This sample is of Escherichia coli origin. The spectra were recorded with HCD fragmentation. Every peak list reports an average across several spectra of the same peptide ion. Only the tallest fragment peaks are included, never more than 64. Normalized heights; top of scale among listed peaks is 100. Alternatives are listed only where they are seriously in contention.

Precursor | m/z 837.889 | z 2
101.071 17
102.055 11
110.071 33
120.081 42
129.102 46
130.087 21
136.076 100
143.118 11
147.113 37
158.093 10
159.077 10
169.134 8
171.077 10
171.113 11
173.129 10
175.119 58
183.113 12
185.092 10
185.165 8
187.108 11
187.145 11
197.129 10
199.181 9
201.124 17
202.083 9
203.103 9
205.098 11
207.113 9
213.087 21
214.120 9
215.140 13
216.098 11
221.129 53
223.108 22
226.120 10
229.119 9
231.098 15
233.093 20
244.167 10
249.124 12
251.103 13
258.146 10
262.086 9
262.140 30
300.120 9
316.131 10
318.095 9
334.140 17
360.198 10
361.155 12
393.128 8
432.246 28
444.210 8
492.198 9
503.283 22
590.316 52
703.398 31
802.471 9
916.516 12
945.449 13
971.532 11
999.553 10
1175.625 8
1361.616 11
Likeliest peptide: YSTEMM[Oxidation]NVISAGLDK
How sure: 55%
Alternatives: YSTEM[Oxidation]MNVISAGLDK (45%)
These differ only in where the modification sits.
Source protein: Outer membrane protein assembly factor BamC (bamC, P0A903)
Residues: 197-211
Annotated peaks under the best match:
101.071 17 n/a
102.055 11 immonium E
110.071 33 n/a
120.081 42 n/a
129.102 46 y1-H2O
130.087 21 y1-NH3
136.076 100 immonium Y
143.118 11 n/a
147.113 37 y1
158.093 10 n/a
159.077 10 n/a
169.134 8 n/a
171.077 10 n/a
171.113 11 n/a
173.129 10 n/a
175.119 58 n/a
183.113 12 n/a
185.092 10 n/a
185.165 8 n/a
187.108 11 n/a
187.145 11 n/a
197.129 10 n/a
199.181 9 n/a
201.124 17 n/a
202.083 9 n/a
203.103 9 n/a
205.098 11 n/a
207.113 9 n/a
213.087 21 n/a
214.120 9 n/a
215.140 13 n/a
216.098 11 SAG internal
221.129 53 n/a
223.108 22 a2
226.120 10 n/a
229.119 9 n/a
231.098 15 n/a
233.093 20 b2-H2O
244.167 10 n/a
249.124 12 n/a
251.103 13 b2
258.146 10 n/a
262.086 9 n/a
262.140 30 y2
300.120 9 n/a
316.131 10 n/a
318.095 9 n/a
334.140 17 b3-H2O
360.198 10 n/a
361.155 12 M[Oxidation]NV internal
393.128 8 MM[Oxidation]N internal
432.246 28 y4
444.210 8 n/a
492.198 9 MM[Oxidation]NV internal
503.283 22 y5
590.316 52 y6
703.398 31 y7
802.471 9 y8
916.516 12 y9
945.449 13 n/a
971.532 11 n/a
999.553 10 y10-CH4SO
1175.625 8 n/a
1361.616 11 n/a